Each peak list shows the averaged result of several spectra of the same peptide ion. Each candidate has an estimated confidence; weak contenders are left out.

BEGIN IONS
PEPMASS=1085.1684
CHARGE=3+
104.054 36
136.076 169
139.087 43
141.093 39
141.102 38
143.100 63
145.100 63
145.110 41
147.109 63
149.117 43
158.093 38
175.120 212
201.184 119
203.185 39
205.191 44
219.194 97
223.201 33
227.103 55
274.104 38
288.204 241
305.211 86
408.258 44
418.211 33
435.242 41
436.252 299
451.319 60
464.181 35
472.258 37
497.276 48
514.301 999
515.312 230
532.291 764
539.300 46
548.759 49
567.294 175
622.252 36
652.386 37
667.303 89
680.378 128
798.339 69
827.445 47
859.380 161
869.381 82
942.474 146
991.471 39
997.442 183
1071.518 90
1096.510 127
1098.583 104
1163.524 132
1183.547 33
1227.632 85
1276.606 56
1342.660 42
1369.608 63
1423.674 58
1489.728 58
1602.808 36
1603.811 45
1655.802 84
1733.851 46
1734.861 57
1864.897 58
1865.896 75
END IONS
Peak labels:
ion	m/z
y4	532.29
y1	175.12
b6	997.44
Y immonium	136.08
y10	1163.52
b7	1096.51
b3	667.30
cleaved tag	305.21
b5	869.38
b4	798.34
b10	1369.61
y12	1423.67
y11	1276.61
y3	435.24
y8	991.47
SAD internal	274.10
y1-NH3	158.09
M immonium	104.05
ADYN internal	464.18
b8	1183.55
y3-NH3	418.21
First choice: [iTRAQ8plex]-SC[Carbamidomethyl]DMAQVSADYNALFIGDEC[Carbamidomethyl]AVPPYR
ID confidence: 0.99
PTMs: an iTRAQ 8-plex tag on the N-terminus, carbamidomethylation on C2 and carbamidomethylation on C20
Explained intensity: 35%
Bond coverage: 14 of 25
Order not shown by the fragments: S1-D3, A9-D10, Y11-L14, G17-D18, E19-V22, P24-Y25

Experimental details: Biological source: Escherichia coli. Peptides were fragmented with HCD.